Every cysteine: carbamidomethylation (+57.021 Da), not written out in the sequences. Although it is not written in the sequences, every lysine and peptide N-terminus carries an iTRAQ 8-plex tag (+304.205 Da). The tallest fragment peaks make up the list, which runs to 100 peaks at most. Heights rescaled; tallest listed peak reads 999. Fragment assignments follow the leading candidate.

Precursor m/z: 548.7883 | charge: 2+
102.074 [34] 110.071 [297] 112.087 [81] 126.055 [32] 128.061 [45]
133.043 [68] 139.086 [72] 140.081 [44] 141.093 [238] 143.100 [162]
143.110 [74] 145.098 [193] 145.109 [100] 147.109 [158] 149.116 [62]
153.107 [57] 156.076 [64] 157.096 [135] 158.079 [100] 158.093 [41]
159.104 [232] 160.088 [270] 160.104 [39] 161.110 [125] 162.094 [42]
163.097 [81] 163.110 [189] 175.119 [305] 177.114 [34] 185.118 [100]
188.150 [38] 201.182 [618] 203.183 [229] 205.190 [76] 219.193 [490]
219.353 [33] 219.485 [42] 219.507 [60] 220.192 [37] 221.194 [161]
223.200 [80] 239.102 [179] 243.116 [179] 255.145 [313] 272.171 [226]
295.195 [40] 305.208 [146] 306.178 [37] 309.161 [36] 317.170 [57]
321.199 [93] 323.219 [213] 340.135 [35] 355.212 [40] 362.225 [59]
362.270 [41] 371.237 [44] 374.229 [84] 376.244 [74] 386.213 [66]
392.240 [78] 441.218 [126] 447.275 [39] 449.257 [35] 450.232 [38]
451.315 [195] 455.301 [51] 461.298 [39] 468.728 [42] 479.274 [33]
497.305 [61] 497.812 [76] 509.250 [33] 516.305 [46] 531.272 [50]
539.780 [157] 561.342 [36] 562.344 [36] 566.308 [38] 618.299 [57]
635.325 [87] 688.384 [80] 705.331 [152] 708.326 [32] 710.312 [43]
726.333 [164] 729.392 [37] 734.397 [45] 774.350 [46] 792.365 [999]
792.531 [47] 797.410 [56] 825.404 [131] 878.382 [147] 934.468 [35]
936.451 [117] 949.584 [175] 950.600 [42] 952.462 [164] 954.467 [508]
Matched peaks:
255.145 → y_2-17
175.119 → y_1
272.171 → y_2
726.333 → b_4
539.780 → p-18^2+
705.331 → y_6
825.404 → b_5
112.087 → imm. R-17
392.240 → b_1
133.043 → imm. C(cam)
618.299 → y_5
797.410 → a_5
531.272 → y_4
371.237 → y_3
158.093 → y_1-17
566.308 → b_3
479.274 → b_2
708.326 → b_4-18
Ranked matches:
#1 SSSCVPR, probability 0.99
Formula: C37[13C]7H77N14[15N]O15S
Calculated mass: 1095.5649 Da
Explained intensity: 17%
Backbone bonds with an ion: 6 of 6
From protein: C-type lectin 2 (C7M84_022545, A0A3R7QZ52)
Observed mass: 1095.562 Da

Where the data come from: The biological source of the sample is Penaeus vannamei. Sample details: material: hepatopancreas; treatment: white spot syndrome virus infection; time: 12 h post infection. Protease used: trypsin. Run on Q Exactive HF.